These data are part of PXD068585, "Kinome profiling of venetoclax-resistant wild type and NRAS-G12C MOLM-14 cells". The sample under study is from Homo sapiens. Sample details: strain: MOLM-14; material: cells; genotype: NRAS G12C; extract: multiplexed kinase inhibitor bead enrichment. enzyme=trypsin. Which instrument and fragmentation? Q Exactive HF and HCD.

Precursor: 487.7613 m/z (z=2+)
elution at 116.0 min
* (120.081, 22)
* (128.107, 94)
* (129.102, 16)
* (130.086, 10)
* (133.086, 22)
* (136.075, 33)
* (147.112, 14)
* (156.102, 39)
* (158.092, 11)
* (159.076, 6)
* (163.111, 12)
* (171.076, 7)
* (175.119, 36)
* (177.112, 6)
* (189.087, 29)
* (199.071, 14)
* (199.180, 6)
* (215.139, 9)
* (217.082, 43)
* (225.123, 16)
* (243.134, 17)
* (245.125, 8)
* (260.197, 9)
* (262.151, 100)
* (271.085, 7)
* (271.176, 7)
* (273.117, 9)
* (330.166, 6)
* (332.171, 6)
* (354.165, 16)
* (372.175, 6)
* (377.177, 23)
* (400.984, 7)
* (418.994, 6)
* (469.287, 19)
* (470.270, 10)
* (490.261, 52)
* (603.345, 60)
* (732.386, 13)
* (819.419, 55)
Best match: [Acetyl]-ISEIIDSR
Probability correct: 90%
Elemental formula: C41H71N11O16; Calculated monoisotopic mass: 973.5080 Da; Error: +0.0 ppm; Share of listed intensity explained: 73%; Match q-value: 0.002; Protein's organism: Homo sapiens; Order taken from the database: none
Labelled peaks: y2 = 262.151; a1 = 128.107; y5 = 603.345; y7 = 819.419; y4 = 490.261; SE internal = 217.082; b1 = 156.102; y1 = 175.119; SE-CO internal = 189.087; y3 = 377.177; b2 = 243.134; b3-H2O = 354.165; b2-H2O = 225.123; SE-H2O internal = 199.071; y6 = 732.386; y1-NH3 = 158.092; a2 = 215.139; y2-NH3 = 245.125; b3 = 372.175; SEI internal = 330.166